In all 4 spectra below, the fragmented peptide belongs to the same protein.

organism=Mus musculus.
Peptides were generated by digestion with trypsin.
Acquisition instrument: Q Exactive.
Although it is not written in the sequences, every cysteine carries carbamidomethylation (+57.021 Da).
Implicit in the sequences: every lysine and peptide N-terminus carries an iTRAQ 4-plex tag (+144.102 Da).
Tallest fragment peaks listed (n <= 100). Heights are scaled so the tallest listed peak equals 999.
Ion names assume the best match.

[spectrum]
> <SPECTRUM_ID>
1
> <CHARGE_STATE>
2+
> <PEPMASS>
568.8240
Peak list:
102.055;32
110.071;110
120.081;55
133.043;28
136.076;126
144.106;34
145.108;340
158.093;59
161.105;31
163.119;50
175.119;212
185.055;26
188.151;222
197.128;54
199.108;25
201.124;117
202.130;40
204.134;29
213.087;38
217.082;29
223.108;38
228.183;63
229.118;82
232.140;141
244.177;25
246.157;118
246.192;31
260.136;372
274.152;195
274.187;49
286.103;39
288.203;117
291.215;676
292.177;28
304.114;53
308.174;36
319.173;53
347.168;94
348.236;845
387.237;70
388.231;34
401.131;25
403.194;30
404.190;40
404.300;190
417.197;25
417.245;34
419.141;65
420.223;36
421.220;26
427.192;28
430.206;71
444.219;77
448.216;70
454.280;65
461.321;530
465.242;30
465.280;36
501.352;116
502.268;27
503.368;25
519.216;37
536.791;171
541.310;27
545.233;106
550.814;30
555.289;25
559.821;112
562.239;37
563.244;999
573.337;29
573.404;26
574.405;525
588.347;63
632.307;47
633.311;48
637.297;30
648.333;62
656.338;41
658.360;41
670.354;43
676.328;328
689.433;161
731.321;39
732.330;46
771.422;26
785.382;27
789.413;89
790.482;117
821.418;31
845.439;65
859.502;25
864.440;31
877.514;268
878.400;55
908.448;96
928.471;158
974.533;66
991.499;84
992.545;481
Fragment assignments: {"291.22": "y1", "348.24": "y2", "461.32": "y3", "574.41": "y4", "689.43": "y5", "790.48": "y6", "877.51": "y7", "260.14": "b1", "347.17": "b2", "448.22": "b3", "563.24": "b4", "676.33": "b5", "789.41": "b6", "274.19": "y1-17", "859.50": "y7-18", "430.21": "b3-18", "545.23": "b4-18", "232.14": "a1", "319.17": "a2", "420.22": "a3", "648.33": "a5", "559.82": "parent-18^2", "201.12": "int DL-28", "217.08": "int TD", "229.12": "int DL", "286.10": "int STD-18", "304.11": "int STD", "417.20": "int STDL", "145.11": "tag ion"}
Putative peptide: DSTDLLGK (99%)

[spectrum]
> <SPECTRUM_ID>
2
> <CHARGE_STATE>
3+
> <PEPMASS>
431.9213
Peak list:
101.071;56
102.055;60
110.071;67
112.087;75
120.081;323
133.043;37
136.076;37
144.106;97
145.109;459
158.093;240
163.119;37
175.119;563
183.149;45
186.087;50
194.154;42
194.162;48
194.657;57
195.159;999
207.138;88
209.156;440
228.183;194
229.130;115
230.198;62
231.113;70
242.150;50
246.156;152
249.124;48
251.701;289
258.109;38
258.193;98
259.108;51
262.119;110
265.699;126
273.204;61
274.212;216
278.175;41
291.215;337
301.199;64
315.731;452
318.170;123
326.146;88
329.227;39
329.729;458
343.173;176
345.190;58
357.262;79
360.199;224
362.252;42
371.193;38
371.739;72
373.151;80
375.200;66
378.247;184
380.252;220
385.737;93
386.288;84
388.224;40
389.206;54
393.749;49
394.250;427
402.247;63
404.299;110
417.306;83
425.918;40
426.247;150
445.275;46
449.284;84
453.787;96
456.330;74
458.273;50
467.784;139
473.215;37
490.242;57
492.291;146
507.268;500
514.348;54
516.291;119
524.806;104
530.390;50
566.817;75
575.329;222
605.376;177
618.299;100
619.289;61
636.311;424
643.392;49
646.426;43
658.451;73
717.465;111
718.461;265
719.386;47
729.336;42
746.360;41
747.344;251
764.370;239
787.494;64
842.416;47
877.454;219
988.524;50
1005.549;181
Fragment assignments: {"175.12": "y1", "246.16": "y2", "360.20": "y3", "507.27": "y4", "636.31": "y5", "764.37": "y6", "877.45": "y7", "417.31": "b1", "209.16": "b1^2", "530.39": "b2", "265.70": "b2^2", "658.45": "b3", "329.73": "b3^2", "787.49": "b4", "394.25": "b4^2", "467.78": "b5^2", "524.81": "b6^2", "158.09": "y1-17", "229.13": "y2-17", "343.17": "y3-17", "490.24": "y4-17", "618.30": "y5-18", "619.29": "y5-17", "746.36": "y6-18", "747.34": "y6-17", "385.74": "b4-17^2", "516.29": "b6-17^2", "425.92": "parent-18^3", "426.25": "parent-17^3", "186.09": "int NA", "242.15": "int LQ", "258.11": "int QE", "262.12": "int FN", "371.19": "int LQE", "101.07": "immonium Q", "102.06": "immonium E", "112.09": "immonium R-17", "120.08": "immonium F", "145.11": "tag ion"}
Putative peptide: KLQEFNAR (99%)

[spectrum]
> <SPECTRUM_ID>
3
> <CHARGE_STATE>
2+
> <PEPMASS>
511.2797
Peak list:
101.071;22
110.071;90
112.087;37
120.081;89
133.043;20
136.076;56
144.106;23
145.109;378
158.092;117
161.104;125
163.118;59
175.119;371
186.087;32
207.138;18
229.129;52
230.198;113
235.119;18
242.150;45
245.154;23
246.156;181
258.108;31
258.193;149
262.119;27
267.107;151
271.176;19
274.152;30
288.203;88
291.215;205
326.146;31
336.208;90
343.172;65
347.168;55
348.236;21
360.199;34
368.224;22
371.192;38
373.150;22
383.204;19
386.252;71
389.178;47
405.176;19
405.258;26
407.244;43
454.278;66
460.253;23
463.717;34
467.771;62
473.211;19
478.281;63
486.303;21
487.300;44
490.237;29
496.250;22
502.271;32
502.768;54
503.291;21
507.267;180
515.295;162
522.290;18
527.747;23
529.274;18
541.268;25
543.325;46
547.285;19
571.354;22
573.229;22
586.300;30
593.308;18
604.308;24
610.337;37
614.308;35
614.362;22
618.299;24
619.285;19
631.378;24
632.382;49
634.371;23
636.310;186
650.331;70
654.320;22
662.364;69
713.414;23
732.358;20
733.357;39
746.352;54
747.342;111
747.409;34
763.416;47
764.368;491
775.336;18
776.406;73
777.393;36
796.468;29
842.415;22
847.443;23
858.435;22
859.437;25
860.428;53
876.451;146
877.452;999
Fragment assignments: {"175.12": "y1", "246.16": "y2", "360.20": "y3", "507.27": "y4", "636.31": "y5", "764.37": "y6", "258.19": "b1", "386.25": "b2", "515.30": "b3", "662.36": "b4", "776.41": "b5", "847.44": "b6", "158.09": "y1-17", "229.13": "y2-17", "343.17": "y3-17", "490.24": "y4-17", "618.30": "y5-18", "619.29": "y5-17", "746.35": "y6-18", "747.34": "y6-17", "230.20": "a1", "487.30": "a3", "634.37": "a4", "502.27": "parent-18^2", "502.77": "parent-17^2", "405.18": "int QEF", "101.07": "immonium Q", "112.09": "immonium R-17", "120.08": "immonium F", "145.11": "tag ion"}
Putative peptide: LQEFNAR (99%)

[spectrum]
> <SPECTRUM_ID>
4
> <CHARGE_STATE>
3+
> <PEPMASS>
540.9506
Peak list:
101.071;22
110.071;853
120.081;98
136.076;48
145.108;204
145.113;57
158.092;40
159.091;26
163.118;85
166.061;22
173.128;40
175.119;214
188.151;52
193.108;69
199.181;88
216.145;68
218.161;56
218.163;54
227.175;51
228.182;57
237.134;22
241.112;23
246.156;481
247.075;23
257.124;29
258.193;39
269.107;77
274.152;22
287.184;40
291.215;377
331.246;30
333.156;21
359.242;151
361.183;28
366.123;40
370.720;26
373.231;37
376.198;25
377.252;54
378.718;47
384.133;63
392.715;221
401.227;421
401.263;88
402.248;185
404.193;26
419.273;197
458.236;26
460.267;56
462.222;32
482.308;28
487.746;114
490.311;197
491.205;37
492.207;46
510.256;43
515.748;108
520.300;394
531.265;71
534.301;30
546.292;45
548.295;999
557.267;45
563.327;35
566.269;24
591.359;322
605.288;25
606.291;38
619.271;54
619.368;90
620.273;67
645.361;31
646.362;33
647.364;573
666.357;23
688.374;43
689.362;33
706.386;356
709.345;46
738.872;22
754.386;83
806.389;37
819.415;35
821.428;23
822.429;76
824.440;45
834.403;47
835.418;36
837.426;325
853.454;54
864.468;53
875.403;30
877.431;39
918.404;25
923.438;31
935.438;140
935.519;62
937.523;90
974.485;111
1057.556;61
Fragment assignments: {"291.22": "y1", "419.27": "y2", "490.31": "y3", "591.36": "y4", "706.39": "y5", "837.43": "y6", "974.49": "y7", "487.75": "y7^2", "216.15": "b1", "287.18": "b2", "401.23": "b3", "548.30": "b4", "647.36": "b5", "392.72": "b6^2", "458.24": "b7^2", "515.75": "b8^2", "566.27": "b9^2", "401.26": "y2-18", "402.25": "y2-17", "688.37": "y5-18", "689.36": "y5-17", "819.42": "y6-18", "531.27": "b4-17", "557.27": "b9-18^2", "188.15": "a1", "373.23": "a3", "520.30": "a4", "619.37": "a5", "237.13": "int VH", "241.11": "int HM-28", "247.08": "int MD", "269.11": "int HM", "333.16": "int ANF", "384.13": "int HMD", "101.07": "immonium Q", "110.07": "immonium H", "120.08": "immonium F", "145.11": "tag ion"}
Putative peptide: AANFVHMDTAQK (99%)

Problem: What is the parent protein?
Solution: Calcium/calmodulin-dependent protein kinase type IV (Camk4, P08414).

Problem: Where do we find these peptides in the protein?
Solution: AANFVHMDTAQK (300-311), KLQEFNAR (312-319), LQEFNAR (313-319), DSTDLLGK (363-370).

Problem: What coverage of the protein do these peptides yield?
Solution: 28 of 469 residues; coverage 6%.